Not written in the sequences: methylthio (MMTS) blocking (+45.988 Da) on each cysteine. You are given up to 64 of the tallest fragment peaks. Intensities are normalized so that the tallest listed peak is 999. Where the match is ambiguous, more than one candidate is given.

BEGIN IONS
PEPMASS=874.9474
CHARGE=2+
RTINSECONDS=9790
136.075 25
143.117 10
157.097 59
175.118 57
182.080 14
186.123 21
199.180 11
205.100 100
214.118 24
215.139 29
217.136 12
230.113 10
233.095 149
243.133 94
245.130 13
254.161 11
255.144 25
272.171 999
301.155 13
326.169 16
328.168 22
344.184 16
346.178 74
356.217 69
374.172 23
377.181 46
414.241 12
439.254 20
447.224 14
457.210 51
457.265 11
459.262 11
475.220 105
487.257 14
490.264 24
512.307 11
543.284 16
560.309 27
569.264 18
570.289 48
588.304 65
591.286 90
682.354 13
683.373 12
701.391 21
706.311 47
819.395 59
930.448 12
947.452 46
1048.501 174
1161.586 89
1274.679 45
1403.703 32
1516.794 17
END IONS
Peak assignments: 272.171 y2, 1048.501 y9, 233.095 b2, 475.220 b4, 205.100 a2, 243.133 internal-LE, 591.286 y5, 1161.586 y10, 346.178 b3, 356.217 internal-LEL, 588.304 b5, 819.395 y7, 175.118 y1, 457.210 b4-H2O, 570.289 b5-H2O, 706.311 y6, 947.452 y8, 1274.679 y11, 1403.703 y12, 215.139 internal-IT, 560.309 a5, 255.144 y2-NH3, 374.172 internal-MLE, 328.168 b3-H2O, 701.391 b6, 1516.794 y13, 487.257 internal-MLEL, 447.224 a4, 245.130 internal-ML, 683.373 b6-H2O, 217.136 internal-ML-CO, 457.265 internal-ELIT, 254.161 y2-H2O, 230.113 internal-TQ
Shortlist:
#1 TMLELITQLDGFDPR - very strong, 99%
PTMs: none | Molecular formula: C77H125N19O25S | Share of listed intensity explained: 87% | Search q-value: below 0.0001 | Source protein: 26S proteasome regulatory subunit 7 homolog (RPT1, P33299) | Position in protein: 332-346

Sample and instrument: Sample: Saccharomyces cerevisiae. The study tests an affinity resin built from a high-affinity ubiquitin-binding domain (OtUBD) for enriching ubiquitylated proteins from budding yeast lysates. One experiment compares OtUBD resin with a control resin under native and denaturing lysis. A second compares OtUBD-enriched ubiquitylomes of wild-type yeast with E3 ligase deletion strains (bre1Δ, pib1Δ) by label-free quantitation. Sample conditions: material: whole cell lysate, affinity pulldown eluate; medium: YPD; time: mid-exponential phase. Proteolytic enzyme: trypsin. Which instrument? Q Exactive.